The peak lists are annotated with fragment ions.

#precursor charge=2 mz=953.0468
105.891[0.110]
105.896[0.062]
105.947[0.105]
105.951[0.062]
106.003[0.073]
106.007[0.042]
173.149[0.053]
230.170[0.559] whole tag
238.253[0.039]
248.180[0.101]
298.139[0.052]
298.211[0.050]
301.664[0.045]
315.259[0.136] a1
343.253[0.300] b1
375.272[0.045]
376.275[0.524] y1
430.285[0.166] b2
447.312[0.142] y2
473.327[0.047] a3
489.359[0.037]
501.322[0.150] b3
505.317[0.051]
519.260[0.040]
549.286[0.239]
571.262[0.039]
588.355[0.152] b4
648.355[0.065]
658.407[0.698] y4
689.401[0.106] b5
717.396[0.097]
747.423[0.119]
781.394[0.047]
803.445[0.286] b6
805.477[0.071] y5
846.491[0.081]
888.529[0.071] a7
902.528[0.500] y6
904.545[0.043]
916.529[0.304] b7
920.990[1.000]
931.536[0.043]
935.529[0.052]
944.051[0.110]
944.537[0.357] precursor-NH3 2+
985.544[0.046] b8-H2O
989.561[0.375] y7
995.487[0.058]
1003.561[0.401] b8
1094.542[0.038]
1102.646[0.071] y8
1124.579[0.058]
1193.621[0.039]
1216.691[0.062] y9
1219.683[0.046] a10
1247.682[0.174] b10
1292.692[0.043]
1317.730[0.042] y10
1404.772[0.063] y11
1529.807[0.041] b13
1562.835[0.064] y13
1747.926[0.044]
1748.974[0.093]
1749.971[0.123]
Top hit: (+229.16)-LSASTNISPFPNAK(+229.16) [99%]
PTMs: a TMT 6/10/11-plex tag on the N-terminus and a TMT 6/10/11-plex tag on K14
Chemical formula: C80[13C]8H143N19[15N]2O25
Mass error: +0.9 ppm
Share of listed intensity explained: 64%
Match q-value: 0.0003
Observed mass: 1904.079 Da
Specificity: one end was not made by the enzyme
Order taken from the database: P11-N12

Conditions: Taxonomy: Oceanidesulfovibrio marinus. Digestion of the proteins employed trypsin. Spectra from Q Exactive Plus, fragmentation method HCD.